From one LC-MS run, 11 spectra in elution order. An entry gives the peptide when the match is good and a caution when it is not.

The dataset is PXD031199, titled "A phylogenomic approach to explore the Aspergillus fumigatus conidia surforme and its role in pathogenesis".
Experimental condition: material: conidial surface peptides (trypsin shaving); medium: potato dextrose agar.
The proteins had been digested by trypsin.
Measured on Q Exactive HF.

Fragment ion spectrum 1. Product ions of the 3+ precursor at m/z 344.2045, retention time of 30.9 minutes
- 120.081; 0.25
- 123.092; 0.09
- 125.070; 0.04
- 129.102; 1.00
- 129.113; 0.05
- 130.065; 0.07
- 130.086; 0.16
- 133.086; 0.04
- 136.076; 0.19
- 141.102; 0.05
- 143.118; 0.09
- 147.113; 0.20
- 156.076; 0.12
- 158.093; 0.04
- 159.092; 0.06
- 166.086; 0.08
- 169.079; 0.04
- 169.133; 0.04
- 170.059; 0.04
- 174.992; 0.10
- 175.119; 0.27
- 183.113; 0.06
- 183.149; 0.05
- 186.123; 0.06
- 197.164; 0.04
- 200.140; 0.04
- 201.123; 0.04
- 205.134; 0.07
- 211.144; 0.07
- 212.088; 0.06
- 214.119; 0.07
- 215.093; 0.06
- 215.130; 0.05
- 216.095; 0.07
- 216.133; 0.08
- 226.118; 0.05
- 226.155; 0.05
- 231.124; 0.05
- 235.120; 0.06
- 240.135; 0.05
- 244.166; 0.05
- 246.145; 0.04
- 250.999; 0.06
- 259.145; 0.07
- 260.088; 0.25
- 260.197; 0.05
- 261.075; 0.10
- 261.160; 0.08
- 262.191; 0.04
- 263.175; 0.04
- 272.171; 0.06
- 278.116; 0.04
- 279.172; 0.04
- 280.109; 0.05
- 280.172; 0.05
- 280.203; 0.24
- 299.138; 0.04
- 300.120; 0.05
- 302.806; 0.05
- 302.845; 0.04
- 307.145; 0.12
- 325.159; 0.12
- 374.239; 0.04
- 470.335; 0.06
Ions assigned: nothing assigned
Assignment: no confident match

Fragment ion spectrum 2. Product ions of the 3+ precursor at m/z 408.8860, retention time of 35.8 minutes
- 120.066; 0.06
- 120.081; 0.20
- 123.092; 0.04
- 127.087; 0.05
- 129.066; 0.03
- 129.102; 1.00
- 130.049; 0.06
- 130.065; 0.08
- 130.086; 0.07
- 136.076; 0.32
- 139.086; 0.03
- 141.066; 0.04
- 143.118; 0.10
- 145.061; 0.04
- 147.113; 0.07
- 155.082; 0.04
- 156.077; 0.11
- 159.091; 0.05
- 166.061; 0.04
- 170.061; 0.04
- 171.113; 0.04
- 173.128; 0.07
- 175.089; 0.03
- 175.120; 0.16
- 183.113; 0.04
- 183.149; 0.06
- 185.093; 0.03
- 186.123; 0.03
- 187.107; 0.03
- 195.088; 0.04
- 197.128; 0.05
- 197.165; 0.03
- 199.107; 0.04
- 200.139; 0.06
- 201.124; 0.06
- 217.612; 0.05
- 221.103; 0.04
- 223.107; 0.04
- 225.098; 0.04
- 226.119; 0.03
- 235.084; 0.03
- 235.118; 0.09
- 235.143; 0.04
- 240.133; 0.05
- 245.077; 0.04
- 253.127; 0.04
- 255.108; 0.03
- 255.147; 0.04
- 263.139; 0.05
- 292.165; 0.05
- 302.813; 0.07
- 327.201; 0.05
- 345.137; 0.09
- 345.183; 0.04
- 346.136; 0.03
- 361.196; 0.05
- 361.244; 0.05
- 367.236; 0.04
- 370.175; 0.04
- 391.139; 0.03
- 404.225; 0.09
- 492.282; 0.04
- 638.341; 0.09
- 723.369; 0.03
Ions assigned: nothing assigned
Assignment: not identified

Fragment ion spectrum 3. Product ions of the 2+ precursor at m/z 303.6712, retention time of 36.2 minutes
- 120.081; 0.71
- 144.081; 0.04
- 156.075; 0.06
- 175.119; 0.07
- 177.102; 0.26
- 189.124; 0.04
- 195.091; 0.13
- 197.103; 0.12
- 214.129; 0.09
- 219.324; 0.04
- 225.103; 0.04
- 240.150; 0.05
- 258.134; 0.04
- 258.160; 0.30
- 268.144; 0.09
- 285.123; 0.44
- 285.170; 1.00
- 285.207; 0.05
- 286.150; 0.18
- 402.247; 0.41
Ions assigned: nothing assigned
Assignment: not identified

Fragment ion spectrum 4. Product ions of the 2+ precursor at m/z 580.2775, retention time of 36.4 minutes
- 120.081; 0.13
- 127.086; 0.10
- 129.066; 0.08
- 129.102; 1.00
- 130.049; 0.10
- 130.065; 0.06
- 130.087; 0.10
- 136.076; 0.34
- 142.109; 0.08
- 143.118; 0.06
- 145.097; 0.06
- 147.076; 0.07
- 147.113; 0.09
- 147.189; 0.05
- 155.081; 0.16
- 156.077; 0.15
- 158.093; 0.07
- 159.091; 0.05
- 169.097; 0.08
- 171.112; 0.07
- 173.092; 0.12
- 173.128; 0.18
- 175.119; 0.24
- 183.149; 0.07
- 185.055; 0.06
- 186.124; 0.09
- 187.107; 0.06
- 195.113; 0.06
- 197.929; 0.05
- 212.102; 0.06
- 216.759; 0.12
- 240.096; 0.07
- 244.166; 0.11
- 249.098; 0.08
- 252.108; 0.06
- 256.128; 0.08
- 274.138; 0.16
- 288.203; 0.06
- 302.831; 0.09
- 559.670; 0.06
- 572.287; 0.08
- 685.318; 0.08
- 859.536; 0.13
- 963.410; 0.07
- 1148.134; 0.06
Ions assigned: nothing assigned
Assignment: no peptide assigned

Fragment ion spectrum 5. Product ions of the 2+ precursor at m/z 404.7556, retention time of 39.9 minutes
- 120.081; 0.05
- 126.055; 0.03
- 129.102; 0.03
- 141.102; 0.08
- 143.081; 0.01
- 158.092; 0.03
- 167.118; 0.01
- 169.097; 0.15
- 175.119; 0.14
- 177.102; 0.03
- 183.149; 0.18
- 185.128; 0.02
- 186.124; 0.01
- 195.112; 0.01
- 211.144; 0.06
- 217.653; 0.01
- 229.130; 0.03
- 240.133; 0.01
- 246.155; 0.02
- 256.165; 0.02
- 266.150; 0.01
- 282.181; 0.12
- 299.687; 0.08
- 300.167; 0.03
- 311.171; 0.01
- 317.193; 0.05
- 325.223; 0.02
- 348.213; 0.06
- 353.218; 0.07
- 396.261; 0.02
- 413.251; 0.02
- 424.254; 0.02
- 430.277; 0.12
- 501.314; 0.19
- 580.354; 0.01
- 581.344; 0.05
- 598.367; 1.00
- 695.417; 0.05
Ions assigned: nothing assigned
Assignment: unknown

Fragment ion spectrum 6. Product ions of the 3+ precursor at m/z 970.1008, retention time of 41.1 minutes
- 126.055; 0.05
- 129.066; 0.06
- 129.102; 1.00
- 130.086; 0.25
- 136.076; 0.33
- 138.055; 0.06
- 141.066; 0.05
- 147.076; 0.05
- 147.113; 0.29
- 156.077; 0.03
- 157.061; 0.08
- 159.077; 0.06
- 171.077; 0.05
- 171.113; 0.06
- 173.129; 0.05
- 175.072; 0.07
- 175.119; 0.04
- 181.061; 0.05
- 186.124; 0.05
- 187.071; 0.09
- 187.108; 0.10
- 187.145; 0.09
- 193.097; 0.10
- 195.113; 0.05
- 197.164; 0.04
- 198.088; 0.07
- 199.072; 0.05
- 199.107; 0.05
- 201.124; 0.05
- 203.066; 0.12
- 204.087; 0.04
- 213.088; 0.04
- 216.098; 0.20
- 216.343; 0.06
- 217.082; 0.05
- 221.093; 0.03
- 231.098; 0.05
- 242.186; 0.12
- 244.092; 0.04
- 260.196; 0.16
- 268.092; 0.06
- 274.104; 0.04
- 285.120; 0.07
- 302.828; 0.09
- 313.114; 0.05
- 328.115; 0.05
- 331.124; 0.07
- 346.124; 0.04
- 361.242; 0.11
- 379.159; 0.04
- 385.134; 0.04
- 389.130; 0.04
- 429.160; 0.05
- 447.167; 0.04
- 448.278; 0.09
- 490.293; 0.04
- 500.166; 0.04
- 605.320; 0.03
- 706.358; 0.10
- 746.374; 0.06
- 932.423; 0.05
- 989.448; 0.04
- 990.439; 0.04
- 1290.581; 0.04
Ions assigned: nothing assigned
Assignment: no reliable match

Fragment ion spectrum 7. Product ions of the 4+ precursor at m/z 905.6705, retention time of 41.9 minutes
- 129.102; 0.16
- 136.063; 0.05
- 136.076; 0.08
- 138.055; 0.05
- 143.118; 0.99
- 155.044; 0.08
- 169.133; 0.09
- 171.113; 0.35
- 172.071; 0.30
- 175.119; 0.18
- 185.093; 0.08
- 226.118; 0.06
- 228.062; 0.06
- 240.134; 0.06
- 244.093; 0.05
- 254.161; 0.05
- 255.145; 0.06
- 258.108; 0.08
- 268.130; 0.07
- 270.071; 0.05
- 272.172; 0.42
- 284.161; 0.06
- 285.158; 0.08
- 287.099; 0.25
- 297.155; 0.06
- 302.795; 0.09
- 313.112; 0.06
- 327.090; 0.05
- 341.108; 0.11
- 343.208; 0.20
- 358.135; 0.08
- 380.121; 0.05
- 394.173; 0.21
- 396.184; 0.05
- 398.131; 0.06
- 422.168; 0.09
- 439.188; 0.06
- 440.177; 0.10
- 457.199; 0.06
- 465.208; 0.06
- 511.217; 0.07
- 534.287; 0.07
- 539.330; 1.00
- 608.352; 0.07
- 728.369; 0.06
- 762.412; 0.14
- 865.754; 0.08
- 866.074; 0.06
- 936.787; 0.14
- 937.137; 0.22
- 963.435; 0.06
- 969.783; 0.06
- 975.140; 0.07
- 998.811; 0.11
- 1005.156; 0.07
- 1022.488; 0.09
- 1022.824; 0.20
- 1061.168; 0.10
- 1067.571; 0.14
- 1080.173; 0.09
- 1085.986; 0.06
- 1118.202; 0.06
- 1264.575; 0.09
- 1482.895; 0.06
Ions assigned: nothing assigned
Assignment: unknown

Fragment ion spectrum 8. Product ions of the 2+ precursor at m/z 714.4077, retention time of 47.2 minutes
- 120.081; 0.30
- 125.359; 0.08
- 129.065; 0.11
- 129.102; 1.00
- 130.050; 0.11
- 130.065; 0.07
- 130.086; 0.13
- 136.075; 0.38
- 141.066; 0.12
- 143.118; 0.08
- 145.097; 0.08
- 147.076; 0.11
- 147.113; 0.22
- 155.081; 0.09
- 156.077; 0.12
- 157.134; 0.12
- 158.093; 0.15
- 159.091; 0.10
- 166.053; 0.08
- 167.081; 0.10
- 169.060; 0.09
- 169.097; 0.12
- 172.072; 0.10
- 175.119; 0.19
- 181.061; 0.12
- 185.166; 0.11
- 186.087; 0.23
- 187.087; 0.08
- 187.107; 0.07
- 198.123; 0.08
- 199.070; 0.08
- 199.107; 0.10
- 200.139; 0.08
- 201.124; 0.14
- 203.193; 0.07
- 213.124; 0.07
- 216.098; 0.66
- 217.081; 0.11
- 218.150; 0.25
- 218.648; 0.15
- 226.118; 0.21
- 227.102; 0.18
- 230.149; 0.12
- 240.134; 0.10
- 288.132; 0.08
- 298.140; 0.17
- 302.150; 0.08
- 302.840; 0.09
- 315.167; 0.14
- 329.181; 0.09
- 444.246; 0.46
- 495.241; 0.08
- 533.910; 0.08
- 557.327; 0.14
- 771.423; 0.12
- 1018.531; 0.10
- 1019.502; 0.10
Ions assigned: nothing assigned
Assignment: unassigned

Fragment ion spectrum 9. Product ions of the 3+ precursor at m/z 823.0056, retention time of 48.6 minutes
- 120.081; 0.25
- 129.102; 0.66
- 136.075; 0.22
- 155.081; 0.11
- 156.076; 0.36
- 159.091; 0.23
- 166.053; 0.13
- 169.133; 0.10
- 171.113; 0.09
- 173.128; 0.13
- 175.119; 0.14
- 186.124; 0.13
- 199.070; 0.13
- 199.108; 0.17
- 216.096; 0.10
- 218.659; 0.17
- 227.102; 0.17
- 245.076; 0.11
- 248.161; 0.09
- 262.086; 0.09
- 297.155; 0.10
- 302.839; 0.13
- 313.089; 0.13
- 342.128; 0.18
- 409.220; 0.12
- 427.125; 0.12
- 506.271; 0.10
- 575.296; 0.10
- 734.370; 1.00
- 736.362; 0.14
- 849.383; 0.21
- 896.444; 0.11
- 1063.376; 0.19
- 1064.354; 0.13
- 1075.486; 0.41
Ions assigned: y1 = 175.119, y4 = 506.271, y6 = 734.370, y7 = 849.383, y9 = 1075.486, b9 = 1063.376, internal PED = 342.128
Assignment: KTEDDDDDEISEPEDPMMLSR
Confidence: 0.90
Also possible: none found
Error: -4.1 ppm; Intensity explained: 33%; Bond coverage: 6 of 20

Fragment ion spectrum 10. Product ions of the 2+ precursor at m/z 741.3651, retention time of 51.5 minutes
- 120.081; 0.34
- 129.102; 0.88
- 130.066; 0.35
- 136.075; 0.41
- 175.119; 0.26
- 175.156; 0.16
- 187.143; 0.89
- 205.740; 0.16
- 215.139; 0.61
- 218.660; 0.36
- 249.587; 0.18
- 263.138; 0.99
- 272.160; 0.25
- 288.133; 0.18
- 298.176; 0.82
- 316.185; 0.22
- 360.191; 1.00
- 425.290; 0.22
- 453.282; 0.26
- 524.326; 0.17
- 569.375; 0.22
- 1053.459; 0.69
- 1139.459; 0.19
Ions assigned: nothing assigned
Assignment: unassigned

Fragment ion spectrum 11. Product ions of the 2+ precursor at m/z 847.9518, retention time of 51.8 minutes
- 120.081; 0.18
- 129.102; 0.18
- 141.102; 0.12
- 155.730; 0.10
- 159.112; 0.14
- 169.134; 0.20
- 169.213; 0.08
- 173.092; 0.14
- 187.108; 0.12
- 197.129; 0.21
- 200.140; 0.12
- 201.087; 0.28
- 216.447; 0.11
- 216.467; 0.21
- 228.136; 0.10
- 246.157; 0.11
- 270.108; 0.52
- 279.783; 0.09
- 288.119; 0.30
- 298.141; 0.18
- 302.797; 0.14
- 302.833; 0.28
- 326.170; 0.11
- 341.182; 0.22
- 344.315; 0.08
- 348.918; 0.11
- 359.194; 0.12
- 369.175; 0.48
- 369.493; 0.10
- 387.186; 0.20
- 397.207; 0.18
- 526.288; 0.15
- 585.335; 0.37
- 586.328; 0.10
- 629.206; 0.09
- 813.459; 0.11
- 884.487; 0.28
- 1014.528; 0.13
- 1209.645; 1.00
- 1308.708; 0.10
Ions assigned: nothing assigned
Assignment: unidentified